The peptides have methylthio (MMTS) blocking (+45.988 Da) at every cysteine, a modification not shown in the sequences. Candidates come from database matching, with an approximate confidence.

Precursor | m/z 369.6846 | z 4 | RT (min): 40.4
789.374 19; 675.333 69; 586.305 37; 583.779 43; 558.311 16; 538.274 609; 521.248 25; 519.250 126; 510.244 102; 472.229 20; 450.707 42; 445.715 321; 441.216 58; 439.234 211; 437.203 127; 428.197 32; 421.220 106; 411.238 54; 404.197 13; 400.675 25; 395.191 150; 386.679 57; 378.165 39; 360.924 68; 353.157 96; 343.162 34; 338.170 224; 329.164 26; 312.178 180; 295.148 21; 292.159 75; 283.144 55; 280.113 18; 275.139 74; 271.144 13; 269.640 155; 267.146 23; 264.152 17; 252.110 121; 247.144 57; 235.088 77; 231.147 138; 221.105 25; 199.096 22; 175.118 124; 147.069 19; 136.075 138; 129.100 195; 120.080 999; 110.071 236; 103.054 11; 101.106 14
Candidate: KYFFTNHPEHR (secure, 99%)
Mods: none | Calculated mass: 1474.7106 Da | Share of listed intensity explained: 82% | Backbone bonds with an ion: 8 of 10 | Observed mass: 1474.709 Da | Cleavage: one end was not made by the enzyme | Residues whose order the peaks leave open: K1-F3
Interpreted peaks:
120.080 imm. F
538.274 y4
445.715 y7++
110.071 imm. H
338.170 y5++
439.234 b3
312.178 y2
269.640 y4++
395.191 y6++
136.075 imm. Y
437.203 y7-NH3++
519.250 y8++
175.118 y1
252.110 int NH
421.220 b3-H2O
510.244 y8-H2O++
353.157 int TNH
275.139 b2-NH3
675.333 y5
441.216 y3
386.679 y6-NH3++
411.238 a3
583.779 y9-H2O++
586.305 b4
329.164 y5-H2O++
521.248 y4-NH3
295.148 y2-NH3
789.374 y6
558.311 a4
101.106 a1

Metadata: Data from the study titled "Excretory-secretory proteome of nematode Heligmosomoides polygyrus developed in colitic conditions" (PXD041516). Sample source (organism): Heligmosomoides polygyrus bakeri. Conditions of this sample: material: excretory-secretory products; time: L4 stage (6 days post infection). Digestion enzyme: trypsin. Run on LTQ Orbitrap Elite.